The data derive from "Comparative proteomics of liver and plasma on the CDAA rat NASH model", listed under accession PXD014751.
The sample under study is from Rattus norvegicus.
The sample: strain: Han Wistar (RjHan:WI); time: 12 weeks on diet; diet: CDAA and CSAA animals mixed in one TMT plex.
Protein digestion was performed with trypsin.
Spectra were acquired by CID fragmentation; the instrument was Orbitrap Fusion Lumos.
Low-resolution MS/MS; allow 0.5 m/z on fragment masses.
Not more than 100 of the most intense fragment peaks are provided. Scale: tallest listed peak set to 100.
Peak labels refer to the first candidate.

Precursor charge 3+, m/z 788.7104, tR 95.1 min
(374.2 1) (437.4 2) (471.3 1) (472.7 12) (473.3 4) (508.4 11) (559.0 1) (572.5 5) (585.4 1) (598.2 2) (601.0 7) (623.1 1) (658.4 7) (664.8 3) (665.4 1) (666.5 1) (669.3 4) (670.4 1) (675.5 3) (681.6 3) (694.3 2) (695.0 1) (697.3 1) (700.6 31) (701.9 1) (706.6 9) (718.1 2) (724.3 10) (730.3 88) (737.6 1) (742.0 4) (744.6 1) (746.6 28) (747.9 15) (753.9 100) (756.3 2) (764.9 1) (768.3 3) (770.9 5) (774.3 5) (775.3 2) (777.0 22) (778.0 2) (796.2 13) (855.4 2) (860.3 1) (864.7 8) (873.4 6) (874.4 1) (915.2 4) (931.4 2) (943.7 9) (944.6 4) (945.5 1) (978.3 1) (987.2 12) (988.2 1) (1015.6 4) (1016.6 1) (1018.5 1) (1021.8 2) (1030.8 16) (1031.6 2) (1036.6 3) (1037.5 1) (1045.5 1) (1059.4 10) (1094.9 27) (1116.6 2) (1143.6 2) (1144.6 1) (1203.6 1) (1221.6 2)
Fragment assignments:
mz,ion
774.3,y9
1036.6,y11
1221.6,y13
675.5,y14^2+
472.7,b7^2+
1015.6,b8
508.4,b8^2+
1143.6,b9
664.8,b11^2+
796.2,b13^2+
864.7,b14^2+
915.2,b15^2+
943.7,b16^2+
987.2,b17^2+
1030.8,b18^2+
1059.4,b19^2+
1094.9,b20^2+
756.3,y9-H2O
746.6,y16^2+ or b12^2+
775.3,y9 isotope
1016.6,b8 isotope
1037.5,y11 isotope
1144.6,b9 isotope
Peptide matches:
1. [TMT6plex]-AVANC[Carbamidomethyl]QAAQGQYVHTGSSGAAS - confident, 99%
Molecular formula: C94[13C]4H155N30[15N]O35S
Calculated monoisotopic mass: 2363.1127 Da
Matched intensity: 33%
Bond coverage: 12 of 21
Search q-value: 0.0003
Taxon: Rattus norvegicus
Precursor neutral mass: 2363.109 Da
Peptide ends: one end was not made by the enzyme
Residues the ladder does not order: A1-A7, G10-Q11, Y12-V13, A21-S22